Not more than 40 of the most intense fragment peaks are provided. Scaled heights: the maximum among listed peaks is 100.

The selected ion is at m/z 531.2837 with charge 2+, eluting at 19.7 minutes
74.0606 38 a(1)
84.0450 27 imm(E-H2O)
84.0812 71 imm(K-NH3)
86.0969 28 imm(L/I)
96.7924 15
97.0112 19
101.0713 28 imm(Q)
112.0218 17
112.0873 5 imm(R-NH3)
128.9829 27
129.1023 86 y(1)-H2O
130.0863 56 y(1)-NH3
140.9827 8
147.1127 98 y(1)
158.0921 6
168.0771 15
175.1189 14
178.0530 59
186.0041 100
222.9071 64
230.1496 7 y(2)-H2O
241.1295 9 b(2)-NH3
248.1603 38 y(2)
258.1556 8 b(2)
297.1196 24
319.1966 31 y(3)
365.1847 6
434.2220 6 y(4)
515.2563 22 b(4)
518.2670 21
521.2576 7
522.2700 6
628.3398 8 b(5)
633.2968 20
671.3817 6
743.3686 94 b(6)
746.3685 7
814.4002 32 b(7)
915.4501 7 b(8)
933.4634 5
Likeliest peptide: TRQELDATK
Conf.: 0.99
Error: +1.5 ppm
Neutral mass: 1060.553 Da
Stretches of unproven order: T1-R2, Q3-E4

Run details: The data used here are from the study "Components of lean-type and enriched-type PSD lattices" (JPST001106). The study purifies postsynaptic density lattices from rat forebrain synaptic plasma membranes using different octylglucoside detergent concentrations, giving enriched-type and lean-type preparations. Shotgun proteomics of detergent-soluble and insoluble fractions identifies a minimum essential cytoskeleton, tubulin-based, and associated non-essential proteins. Experimental condition: organism: Rattus norvegicus. Proteins were proteolysed with trypsin. The spectra come from Q Exactive, and fragmentation was by HCD.